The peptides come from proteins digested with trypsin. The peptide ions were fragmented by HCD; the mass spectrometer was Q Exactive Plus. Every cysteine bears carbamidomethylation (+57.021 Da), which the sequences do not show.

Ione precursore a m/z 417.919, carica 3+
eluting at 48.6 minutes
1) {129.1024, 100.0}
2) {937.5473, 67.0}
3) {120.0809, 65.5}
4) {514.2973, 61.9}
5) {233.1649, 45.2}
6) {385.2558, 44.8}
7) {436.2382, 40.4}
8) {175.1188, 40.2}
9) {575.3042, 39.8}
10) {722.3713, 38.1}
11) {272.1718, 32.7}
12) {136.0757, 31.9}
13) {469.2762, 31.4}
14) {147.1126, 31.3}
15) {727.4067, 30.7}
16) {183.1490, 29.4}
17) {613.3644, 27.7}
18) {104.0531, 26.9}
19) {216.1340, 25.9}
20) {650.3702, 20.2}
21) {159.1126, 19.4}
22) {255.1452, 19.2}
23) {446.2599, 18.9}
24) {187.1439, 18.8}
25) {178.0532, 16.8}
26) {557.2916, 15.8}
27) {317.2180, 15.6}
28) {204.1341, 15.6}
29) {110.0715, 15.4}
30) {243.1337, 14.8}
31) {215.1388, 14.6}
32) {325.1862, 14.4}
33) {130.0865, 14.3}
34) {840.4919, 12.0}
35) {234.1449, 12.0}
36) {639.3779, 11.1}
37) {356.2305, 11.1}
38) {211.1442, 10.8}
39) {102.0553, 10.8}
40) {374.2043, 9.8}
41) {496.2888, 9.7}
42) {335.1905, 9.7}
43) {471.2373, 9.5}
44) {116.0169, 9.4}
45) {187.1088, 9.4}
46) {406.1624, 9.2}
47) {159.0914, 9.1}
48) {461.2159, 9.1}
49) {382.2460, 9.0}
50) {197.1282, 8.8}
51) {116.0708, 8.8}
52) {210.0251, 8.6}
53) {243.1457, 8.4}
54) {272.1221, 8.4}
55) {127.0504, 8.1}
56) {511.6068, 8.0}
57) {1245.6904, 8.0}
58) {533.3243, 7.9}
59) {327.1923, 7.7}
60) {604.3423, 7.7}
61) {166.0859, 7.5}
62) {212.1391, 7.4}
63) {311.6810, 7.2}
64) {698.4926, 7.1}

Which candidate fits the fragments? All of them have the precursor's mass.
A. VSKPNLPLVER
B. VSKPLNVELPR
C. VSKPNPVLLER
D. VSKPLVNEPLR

Result: B, VSKPLNVELPR. Matches among the b and y ions: 8 for A, 12 for B, 6 for C and 9 for D.

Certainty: 0.99
Fragment assignments: y1 at 175.1188 | y2 at 272.1718 | y3 at 385.2558 | y4 at 514.2973 | y5 at 613.3644 | y6 at 727.4067 | y7 at 840.4919 | y8 at 937.5473 | y8^2+ at 469.2762 | y9^2+ at 533.3243 | b2 at 187.1088 | b6 at 639.3779 | y2-17 at 255.1452 | y4-18 at 496.2888 | b6-17^2+ at 311.6810 | a2 at 159.1126 | internal PLN at 325.1862 | imm. E at 102.0553